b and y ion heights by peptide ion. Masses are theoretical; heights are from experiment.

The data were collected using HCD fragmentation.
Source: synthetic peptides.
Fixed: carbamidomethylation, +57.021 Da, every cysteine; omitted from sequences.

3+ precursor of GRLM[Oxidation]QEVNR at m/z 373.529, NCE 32
175.12 50 y(1)+
194.62 1 y(3)++
214.13 45 b(2)+
237.63 5 b(4)++
289.16 60 y(2)+
301.66 1 b(5)++
327.21 59 b(3)+
388.23 100 y(3)+
474.25 38 b(4)+
517.27 33 y(4)+
602.31 14 b(5)+
645.33 10 y(5)+
731.35 3 b(6)+

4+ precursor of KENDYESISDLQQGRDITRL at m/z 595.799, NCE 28
132.10 1 y(1)+
390.16 1 b(6)++
415.75 2 y(7)++
433.68 2 b(7)++
467.92 2 y(12)+++
479.78 5 y(8)++
487.21 6 b(4)+
502.33 2 y(4)+
533.74 2 b(9)++
543.80 13 y(9)++
600.35 20 y(10)++
650.28 7 b(5)+
657.86 25 y(11)++
701.38 100 y(12)++
757.92 9 y(13)++
779.32 8 b(6)+
801.43 14 y(14)++
865.96 2 y(15)++
866.35 14 b(7)+
979.44 2 b(8)+

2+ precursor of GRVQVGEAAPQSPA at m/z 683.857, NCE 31
187.11 98 y(2)+
274.14 36 y(3)+
313.20 2 b(3)+
399.22 2 b(8)++
434.74 5 b(9)++
441.26 3 b(4)+
483.26 2 b(10)++
499.25 37 y(5)+
540.33 6 b(5)+
547.29 2 b(11)++
570.29 4 y(6)+
590.81 9 b(12)++
597.35 2 b(6)+
726.39 8 b(7)+
797.43 11 b(8)+
868.46 100 b(9)+
926.46 2 y(10)+
1093.57 27 b(11)+
1180.61 44 b(12)+

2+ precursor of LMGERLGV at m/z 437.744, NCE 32
118.09 2 y(1)+
175.11 2 y(2)+
245.13 3 b(2)+
444.29 4 y(4)+
573.34 3 y(5)+
587.30 1 b(5)+
630.36 100 y(6)+
761.40 44 y(7)+